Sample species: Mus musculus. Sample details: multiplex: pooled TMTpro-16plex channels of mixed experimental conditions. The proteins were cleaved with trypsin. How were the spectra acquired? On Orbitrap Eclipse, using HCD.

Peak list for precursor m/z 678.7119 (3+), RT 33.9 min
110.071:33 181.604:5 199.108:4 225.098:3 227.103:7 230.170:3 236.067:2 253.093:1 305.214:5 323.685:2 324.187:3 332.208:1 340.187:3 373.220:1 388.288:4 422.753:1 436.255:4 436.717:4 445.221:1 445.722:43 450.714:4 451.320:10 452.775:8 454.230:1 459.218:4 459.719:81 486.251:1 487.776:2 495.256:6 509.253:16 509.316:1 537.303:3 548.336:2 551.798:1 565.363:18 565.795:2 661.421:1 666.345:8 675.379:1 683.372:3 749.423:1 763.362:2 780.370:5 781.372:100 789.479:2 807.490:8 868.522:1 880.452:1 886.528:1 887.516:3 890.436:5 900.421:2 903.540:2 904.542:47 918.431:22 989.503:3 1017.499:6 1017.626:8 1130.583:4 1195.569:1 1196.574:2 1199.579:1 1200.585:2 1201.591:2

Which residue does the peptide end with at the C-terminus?
The residue is lysine (K).

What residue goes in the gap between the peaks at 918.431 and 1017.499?
Measured gap 99.068 versus residue mass 99.068: a match to valine (V).

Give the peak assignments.
y1+ +K[+304.2071] (451.320), y2+ +N (565.363), y4+ +EL (807.490), y5+ +P (904.542), y5++ (452.775), y6+ +L (1017.626), y6++ (509.316), b1+ +[+304.2071]-M (436.255), b2+ +T (537.303), b3+ +E (666.345), b4+ +D (781.372), b5+ +H (918.431), b5++ (459.719), b6+ +V (1017.499), b6++ (509.253), b7+ +L (1130.583), b7++ (565.795), y2-NH3+ (548.336), y3-NH3+ (661.421), y4-H2O+ (789.479), y5-H2O+ (886.528), y5-NH3+ (887.516), b4-H2O+ (763.362), b5-H2O+ (900.421), b5-H2O++ (450.714), a5+ (890.436), a6+ (989.503), int(PE-CO) (199.108), int(DH-CO) (225.098), int(PE) (227.103), int(DH) (253.093), int(LPE) (340.187), int(PELN) (454.230), H immonium (110.071), tag ion (305.214)

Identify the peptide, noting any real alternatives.
[+304.2071]-MTEDHVLPELNK[+304.2071]
Certainty: firm, 99%
Other possibilities: none in contention

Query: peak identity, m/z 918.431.
The annotation at m/z 918.431 is b5+, which stands for the first 5 residues (MTEDH), charge 1+.